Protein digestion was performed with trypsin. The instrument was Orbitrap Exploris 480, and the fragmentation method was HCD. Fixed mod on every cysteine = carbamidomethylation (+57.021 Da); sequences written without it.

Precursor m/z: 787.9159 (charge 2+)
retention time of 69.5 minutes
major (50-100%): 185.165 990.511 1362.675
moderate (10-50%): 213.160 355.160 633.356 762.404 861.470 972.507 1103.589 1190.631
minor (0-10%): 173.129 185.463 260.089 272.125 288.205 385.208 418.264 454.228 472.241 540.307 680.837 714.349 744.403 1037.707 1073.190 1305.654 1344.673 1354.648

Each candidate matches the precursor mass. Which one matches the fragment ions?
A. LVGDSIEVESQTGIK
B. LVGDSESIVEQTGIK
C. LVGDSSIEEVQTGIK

LVGDSIEVESQTGIK, labeled A. Counting the matched b and y ions gives 12 for A, 8 for B and 8 for C.

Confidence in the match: near certain, 99%
Identified fragments: 418.264 (y4), 633.356 (y6), 762.404 (y7), 861.470 (y8), 990.511 (y9), 1103.589 (y10), 1190.631 (y11), 1305.654 (y12), 1362.675 (y13), 213.160 (b2), 385.208 (b4), 472.241 (b5), 972.507 (y9-H2O), 1344.673 (y13-H2O), 454.228 (b5-H2O), 185.165 (a2), 260.089 (int GDS), 272.125 (int VGD)